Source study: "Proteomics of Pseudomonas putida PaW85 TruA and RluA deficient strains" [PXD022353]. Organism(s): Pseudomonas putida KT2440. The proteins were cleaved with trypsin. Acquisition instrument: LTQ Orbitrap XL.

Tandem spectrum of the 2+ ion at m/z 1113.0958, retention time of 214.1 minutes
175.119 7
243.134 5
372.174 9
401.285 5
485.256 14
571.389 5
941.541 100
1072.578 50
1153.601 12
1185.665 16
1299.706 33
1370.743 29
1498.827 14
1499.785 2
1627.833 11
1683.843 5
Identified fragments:
175.119,y1+ +R
401.285,y3+ +LL
571.389,y5+ +AV
941.541,y9+
1072.578,y10+ +M
1185.665,y11+ +L
1299.706,y12+ +N
1370.743,y13+ +A
1627.833,y15+ +EQ
485.256,b4+
1153.601,b10+
243.134,internal LE
372.174,internal LEE
Peptide candidates: {"ILEELEQANLMPASDAVLLR": "98%"}
Mass error: -0.1 ppm; Intensity explained: 93%; Neutral mass: 2224.177 Da